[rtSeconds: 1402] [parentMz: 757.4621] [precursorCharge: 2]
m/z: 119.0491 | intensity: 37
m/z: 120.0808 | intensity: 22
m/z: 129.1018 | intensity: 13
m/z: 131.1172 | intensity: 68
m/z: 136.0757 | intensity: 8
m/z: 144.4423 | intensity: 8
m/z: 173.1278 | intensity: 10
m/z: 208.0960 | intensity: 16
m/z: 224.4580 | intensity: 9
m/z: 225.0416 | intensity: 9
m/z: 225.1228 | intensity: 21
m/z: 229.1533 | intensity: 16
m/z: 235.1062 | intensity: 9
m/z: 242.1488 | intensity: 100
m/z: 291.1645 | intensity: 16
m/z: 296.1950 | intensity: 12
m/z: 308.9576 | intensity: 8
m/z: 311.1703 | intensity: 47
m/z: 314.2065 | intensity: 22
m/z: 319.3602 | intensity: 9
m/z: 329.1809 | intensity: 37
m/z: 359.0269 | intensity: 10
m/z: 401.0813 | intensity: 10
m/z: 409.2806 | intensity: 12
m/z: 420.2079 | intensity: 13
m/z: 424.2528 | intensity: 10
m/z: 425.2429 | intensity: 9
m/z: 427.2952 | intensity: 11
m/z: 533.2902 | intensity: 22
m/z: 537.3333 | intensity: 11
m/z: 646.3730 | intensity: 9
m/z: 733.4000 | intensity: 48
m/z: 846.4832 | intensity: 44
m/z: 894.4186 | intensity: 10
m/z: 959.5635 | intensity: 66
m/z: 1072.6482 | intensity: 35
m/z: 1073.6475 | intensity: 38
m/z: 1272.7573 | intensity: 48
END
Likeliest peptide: LQSILILSLLESGK - 99%
Mods: none; Formula: C69H124N16O21; Monoisotopic mass: 1512.9127 Da; Precursor error: -2.0 ppm; Explained intensity: 69%; Bond coverage: 10 of 13; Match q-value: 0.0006; Order not fixed by the main ion series: L1-Q2, S12-K14
Fragment assignments: 129.1018: y1-H2O+ | 225.1228: b2-NH3+ | 242.1488: b2+ | 291.1645: y3+ | 296.1950: int(SIL-H2O) | 311.1703: b3-H2O+ | 314.2065: int(SIL) | 329.1809: b3+ | 420.2079: y4+ | 424.2528: b4-H2O+ | 425.2429: b4-NH3+ | 533.2902: y5+ | 537.3333: b5-H2O+ | 646.3730: y6+ | 733.4000: y7+ | 846.4832: y8+ | 959.5635: y9+ | 1072.6482: y10+ | 1073.6475: y10+ isotope | 1272.7573: y12+

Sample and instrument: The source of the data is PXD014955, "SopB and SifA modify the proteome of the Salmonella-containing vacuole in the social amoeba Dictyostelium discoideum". Species in the dataset: Dictyostelium discoideum and Salmonella enterica subsp. enterica serovar Typhimurium str. 14028S. Sample details: fraction: gel slice 2. Digestion of the proteins employed trypsin. Acquisition: HCD on Q Exactive.